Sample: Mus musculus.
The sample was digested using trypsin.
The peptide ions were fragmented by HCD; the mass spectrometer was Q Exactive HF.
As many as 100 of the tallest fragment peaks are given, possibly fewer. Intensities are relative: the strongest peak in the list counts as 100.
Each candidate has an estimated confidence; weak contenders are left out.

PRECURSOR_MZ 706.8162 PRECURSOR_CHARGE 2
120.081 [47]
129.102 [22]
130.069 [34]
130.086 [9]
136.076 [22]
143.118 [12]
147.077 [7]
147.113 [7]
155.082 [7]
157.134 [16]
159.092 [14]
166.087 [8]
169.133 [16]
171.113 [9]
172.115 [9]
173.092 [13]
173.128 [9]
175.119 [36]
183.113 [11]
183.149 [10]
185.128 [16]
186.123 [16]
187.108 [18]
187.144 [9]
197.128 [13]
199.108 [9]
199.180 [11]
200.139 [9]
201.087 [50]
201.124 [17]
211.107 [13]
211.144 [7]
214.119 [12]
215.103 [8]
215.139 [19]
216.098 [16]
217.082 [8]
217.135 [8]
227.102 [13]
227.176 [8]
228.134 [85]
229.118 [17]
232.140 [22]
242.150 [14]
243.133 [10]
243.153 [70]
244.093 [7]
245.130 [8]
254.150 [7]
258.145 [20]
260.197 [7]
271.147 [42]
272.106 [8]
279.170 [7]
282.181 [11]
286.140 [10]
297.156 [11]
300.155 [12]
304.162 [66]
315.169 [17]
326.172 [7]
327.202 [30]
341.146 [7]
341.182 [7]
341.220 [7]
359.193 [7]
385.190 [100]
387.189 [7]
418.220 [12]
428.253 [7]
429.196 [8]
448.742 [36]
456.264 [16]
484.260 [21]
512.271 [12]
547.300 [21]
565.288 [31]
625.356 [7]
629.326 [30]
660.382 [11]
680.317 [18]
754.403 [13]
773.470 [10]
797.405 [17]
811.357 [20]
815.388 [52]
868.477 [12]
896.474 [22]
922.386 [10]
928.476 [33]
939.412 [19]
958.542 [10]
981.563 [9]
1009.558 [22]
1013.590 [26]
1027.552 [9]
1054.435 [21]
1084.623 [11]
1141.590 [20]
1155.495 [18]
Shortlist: {"SGLTDQMDFWGR": "99%"}
Formula: C61H89N17O20S
Bonds covered: 9 of 11
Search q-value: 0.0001
Termini: one end was not made by the enzyme
Stretches of unproven order: S1-L3
Annotated peaks: Imm-F 120.081, y1+ 175.119, y4+ 565.288, y2+ 232.140, y8+ 1054.435, b3+ 258.145, y6+ 811.357, y7+ 939.412, y5+ 680.317, y9+ 1155.495, Imm-W 159.092, y3+ 418.220, y7-NH3+ 922.386, b4+ 359.193, b4-H2O+ 341.182